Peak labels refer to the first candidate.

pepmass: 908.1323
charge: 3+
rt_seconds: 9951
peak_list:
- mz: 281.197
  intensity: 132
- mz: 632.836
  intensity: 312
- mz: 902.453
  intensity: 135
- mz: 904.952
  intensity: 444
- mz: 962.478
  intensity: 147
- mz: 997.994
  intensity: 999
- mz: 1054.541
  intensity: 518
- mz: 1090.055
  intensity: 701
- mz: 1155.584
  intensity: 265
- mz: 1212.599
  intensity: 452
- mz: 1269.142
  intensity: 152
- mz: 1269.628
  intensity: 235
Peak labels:
632.836,y11++
904.952,y17++
962.478,y18++ +D
997.994,y19++ +A
1054.541,y20++ +I
1090.055,y21++ +A
1155.584,y22++ +M
1212.599,y23++ +N
1269.142,y24++ +L
281.197,b3-H2O
902.453,p-NH3+++
Proposed sequence: GKLNMAIADGSVSVDGREIYTAEGLR, probability 0.90
Precursor error: -0.2 ppm
Matched intensity: 95%
Cleavages seen: 9 of 25
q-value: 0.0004
Source protein: 3-hydroxydecanoyl-[acyl-carrier-protein] dehydratase (fabA, Q88FC4)
Protein positions: 136-161
Neutral mass: 2721.375 Da
Order taken from the database: G1-K2, G10-D15, G16-R26

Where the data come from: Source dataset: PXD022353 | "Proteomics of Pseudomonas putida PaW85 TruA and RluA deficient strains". The sample was obtained from Pseudomonas putida KT2440. Conditions of this sample: strain: PaW85 (KT2440 isogenic); material: whole cells; genotype: truA deletion; medium: M9 glucose + casamino acids; time: mid-log phase. Proteins were digested with trypsin. The mass spectrometer was LTQ Orbitrap XL.